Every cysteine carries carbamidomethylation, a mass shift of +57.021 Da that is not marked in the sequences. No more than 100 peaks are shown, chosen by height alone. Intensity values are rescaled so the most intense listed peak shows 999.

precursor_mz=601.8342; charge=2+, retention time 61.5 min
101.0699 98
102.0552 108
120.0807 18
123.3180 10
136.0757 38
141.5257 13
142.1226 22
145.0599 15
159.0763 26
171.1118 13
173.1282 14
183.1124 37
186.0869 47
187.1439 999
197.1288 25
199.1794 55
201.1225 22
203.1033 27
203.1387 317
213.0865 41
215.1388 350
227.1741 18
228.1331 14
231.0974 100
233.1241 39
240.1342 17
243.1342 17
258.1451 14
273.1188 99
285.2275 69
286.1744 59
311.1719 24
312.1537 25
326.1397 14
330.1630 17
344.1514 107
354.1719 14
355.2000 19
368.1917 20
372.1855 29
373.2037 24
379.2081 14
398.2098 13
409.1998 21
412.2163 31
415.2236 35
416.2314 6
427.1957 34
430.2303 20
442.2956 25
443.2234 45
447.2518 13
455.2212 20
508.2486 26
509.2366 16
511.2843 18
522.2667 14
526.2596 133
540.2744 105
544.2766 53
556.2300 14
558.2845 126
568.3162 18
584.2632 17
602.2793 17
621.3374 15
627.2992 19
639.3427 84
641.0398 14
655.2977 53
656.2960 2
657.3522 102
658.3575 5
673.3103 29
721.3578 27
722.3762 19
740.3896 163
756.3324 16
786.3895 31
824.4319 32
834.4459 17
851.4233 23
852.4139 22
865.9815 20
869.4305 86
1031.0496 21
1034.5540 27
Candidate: TIASGQVTEILA
ID confidence: 0.99
Calculated mass: 1201.6554 Da
Intensity explained: 73%
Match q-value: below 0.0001
Source protein: Elongation factor Tu (tuf, A0AA87NW34)
Order not fixed by the main ion series: T1-I2, T8-I10, L11-A12
Labelled peaks:
101.0699 → immonium Q
102.0552 → immonium E
145.0599 → internal SG
159.0763 → internal AS
173.1282 → internal VT-CO
183.1124 → internal VT-H2O
186.0869 → internal GQ
187.1439 → a2
197.1288 → b2-H2O
199.1794 → internal IL-CO
201.1225 → internal VT
203.1033 → internal TE-CO
203.1387 → y2
213.0865 → internal TE-H2O
215.1388 → b2
227.1741 → internal IL
228.1331 → internal QV
231.0974 → internal TE
243.1342 → internal EI
273.1188 → internal SGQ
286.1744 → b3
312.1537 → internal VTE-H2O
330.1630 → internal VTE
344.1514 → internal ASGQ
355.2000 → b4-H2O
372.1855 → internal SGQV
373.2037 → b4
412.2163 → b5-H2O
430.2303 → b5
540.2744 → b6-H2O
558.2845 → b6
639.3427 → b7-H2O
657.3522 → b7
658.3575 → b7 13C
740.3896 → b8-H2O
869.4305 → b9-H2O

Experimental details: Experimental condition: material: cell pellet. Proteins were digested with trypsin. Recorded on Q Exactive.